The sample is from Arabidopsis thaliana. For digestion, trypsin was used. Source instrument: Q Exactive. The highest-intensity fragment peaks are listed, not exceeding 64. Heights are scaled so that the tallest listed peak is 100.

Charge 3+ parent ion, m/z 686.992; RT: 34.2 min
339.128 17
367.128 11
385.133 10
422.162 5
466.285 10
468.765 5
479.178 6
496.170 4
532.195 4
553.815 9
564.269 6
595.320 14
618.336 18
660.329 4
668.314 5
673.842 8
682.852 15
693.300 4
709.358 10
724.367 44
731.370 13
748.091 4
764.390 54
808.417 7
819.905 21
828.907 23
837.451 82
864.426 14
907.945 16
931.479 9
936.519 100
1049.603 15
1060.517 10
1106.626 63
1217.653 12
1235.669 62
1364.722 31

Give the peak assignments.
466.285 y3 +YRK; 595.320 y4 +E; 724.367 y5 +E; 837.451 y6 +L; 936.519 y7 +V; 468.765 y7^2+; 1049.603 y8 +I; 1106.626 y9 +G; 553.815 y9^2+; 1235.669 y10 +E; 618.336 y10^2+; 1364.722 y11 +E; 682.852 y11^2+; 764.390 y12^2+ +Y; 828.907 y13^2+ +E; 864.426 y14^2+ +A; 907.945 y15^2+ +S; 532.195 b5; 1217.653 y10-H2O; 673.842 y11-H2O^2+; 819.905 y13-H2O^2+; 385.133 b4-H2O; 479.178 int(YEEG)

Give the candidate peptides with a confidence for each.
{"EDSAEYEEGIVLEEYRK": 0.99}

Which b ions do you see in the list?
b5.